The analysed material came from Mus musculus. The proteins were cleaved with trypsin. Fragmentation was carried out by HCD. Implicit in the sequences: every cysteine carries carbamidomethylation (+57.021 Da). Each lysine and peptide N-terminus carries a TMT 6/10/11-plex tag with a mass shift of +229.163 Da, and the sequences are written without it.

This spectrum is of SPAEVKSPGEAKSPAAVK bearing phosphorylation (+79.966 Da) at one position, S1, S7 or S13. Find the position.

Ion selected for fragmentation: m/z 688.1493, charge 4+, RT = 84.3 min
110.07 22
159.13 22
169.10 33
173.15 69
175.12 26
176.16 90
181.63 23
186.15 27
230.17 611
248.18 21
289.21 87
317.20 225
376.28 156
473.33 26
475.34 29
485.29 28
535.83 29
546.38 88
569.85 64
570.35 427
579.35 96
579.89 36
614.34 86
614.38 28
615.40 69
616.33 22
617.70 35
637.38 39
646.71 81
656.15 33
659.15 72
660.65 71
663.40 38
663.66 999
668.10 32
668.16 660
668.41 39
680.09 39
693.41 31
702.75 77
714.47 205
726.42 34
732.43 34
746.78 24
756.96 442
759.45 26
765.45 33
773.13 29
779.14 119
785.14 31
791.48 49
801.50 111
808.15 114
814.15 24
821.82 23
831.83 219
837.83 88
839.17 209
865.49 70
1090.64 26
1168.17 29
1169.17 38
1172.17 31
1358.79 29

Supporting ion data: b1 at 317.20, b6^2+ at 535.83 and b4 at 614.34. Fit: S7, not S1. The fragment evidence, y8^2+ at 615.40, y11^2+ at 756.96 and y6 at 801.50, agrees with S7 but not with S13. The modification sits at S7, so the peptide is SPAEVKS[Phospho]PGEAKSPAAVK.

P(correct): 99%
Ions assigned:
ion	m/z
internal PA	169.10
tag ion	230.17
a1	289.21
b1	317.20
y1	376.28
y2	475.34
b3	485.29
b6^2+	535.83
y3	546.38
b7-98^2+	570.35
y7^2+	579.89
b4	614.34
y8^2+	615.40
p-98^4+	663.66
y5	714.47
y11^2+	756.96
y12-98^2+	791.48
y6	801.50